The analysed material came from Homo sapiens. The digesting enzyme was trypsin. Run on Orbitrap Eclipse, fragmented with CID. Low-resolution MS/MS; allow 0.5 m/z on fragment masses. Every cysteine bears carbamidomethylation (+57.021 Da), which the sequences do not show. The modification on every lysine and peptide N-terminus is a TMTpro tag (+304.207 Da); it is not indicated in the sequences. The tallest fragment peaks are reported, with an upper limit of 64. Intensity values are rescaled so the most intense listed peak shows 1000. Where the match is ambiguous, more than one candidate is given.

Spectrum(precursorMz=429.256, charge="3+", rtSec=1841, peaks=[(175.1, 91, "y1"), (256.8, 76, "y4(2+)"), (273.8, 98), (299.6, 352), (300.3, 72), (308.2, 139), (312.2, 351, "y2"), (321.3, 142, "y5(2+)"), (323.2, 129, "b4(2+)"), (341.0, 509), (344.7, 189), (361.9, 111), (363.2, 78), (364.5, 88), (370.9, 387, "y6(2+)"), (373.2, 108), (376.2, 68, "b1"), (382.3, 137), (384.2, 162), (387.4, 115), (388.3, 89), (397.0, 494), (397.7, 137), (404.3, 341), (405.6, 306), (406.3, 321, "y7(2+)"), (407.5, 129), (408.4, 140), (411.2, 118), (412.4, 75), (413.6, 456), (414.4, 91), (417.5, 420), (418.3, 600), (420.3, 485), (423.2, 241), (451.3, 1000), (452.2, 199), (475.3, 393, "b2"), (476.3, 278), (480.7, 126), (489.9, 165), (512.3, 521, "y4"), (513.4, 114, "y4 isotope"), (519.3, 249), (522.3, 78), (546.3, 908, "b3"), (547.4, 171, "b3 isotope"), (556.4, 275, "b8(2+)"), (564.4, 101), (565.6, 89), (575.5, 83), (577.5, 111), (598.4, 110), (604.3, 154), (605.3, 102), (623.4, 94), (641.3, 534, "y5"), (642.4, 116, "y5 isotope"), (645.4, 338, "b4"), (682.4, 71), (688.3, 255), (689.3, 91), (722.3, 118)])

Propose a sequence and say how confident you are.
1) AVAVESIHR 0.99

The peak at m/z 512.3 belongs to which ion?
mz=512.3; ion=y4; description=the last 4 residues (SIHR), charge 1+

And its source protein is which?
Protein MON2 homolog (MON2, Q7Z3U7), residues 353 to 361.